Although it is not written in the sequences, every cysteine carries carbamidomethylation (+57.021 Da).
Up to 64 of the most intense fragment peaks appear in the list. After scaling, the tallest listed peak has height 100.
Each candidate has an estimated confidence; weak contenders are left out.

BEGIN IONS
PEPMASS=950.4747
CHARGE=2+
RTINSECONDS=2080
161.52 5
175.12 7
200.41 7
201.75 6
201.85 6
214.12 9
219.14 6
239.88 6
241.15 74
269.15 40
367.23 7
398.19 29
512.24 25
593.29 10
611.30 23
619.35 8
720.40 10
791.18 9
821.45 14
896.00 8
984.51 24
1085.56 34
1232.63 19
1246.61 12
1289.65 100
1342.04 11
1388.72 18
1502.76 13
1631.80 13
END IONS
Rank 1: [Delta:H(2)C(2)]-EIENVGFTYTTTTNKR 90%
Error: -1.3 ppm; Share of listed intensity explained: 85%; Bonds covered: 11 of 15; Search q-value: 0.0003; Observed mass: 1898.935 Da
Assignments:
1289.65,y11
241.15,a2
269.15,b2
1085.56,y9
398.19,b3
512.24,b4
984.51,y8
611.30,b5
1232.63,y10
1388.72,y12
821.45,y7
1502.76,y13
1631.80,y14
593.29,b5-H2O
720.40,y6
214.12,NV internal
619.35,y5
175.12,y1

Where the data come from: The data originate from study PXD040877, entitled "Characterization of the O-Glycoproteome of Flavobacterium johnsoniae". Derived from Flavobacterium johnsoniae UW101. The sample: strain: UW101; extract: SDS-PAGE gel bands, trypsin digest. The proteins had been digested by trypsin. What were the spectra measured on? Orbitrap Fusion Lumos.